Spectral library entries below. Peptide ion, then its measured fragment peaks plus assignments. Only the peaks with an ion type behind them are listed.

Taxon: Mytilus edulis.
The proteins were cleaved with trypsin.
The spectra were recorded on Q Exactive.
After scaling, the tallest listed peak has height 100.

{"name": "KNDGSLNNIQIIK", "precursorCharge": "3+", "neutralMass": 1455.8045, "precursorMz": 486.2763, "ions": {"101.071": [21, "imm Q"], "129.102": [100, "y1-H2O"], "130.086": [54, "y1-NH3"], "147.112": [89, "y1"], "226.118": [17, "b2-NH3"], "260.196": [47, "y2"], "355.232": [14, "internal IQI"], "356.192": [16, "internal NIQ"], "358.171": [15, "b3"], "373.279": [23, "y3"], "374.129": [12, "internal NDGS"], "483.329": [16, "y4-H2O"], "484.213": [30, "b5-H2O"], "484.312": [39, "y4-NH3"], "501.338": [39, "y4"], "502.224": [57, "b5"], "597.297": [12, "b6-H2O"], "614.422": [24, "y5"], "615.308": [19, "b6"], "712.321": [11, "b7-NH3"], "728.462": [19, "y6"], "729.348": [17, "b7"], "825.476": [11, "y7-NH3"], "842.506": [10, "y7"], "843.388": [20, "b8"]}}
How sure: confident

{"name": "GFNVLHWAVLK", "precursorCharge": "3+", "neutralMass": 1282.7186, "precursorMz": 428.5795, "ions": {"110.071": [18, "imm H"], "120.080": [100, "imm F"], "129.102": [12, "y1-H2O"], "130.086": [13, "y1-NH3"], "147.112": [17, "y1"], "159.091": [4, "imm W"], "177.102": [58, "a2"], "186.123": [24, "internal NV-CO"], "205.096": [7, "b2"], "214.118": [9, "internal NV"], "223.153": [1, "internal LH-CO"], "234.124": [4, "internal FN-CO"], "251.149": [7, "internal LH"], "258.121": [5, "internal WA"], "260.195": [8, "y2"], "262.116": [1, "internal FN"], "324.145": [6, "internal HW"], "327.203": [1, "internal NVL"], "350.219": [1, "internal VLH"], "357.190": [5, "internal WAV"], "377.222": [11, "y6^2"], "395.180": [5, "internal HWA"], "430.300": [4, "y4"], "433.762": [4, "y7^2"], "437.227": [2, "internal LHW"], "464.259": [4, "internal NVLH"], "494.250": [7, "internal HWAV"], "508.264": [4, "internal LHWA"], "531.807": [2, "y9-NH3^2"], "540.314": [3, "y9^2"], "616.378": [12, "y5"], "650.330": [2, "b6-H2O"], "753.441": [8, "y6"], "866.513": [5, "y7"]}}
How sure: confident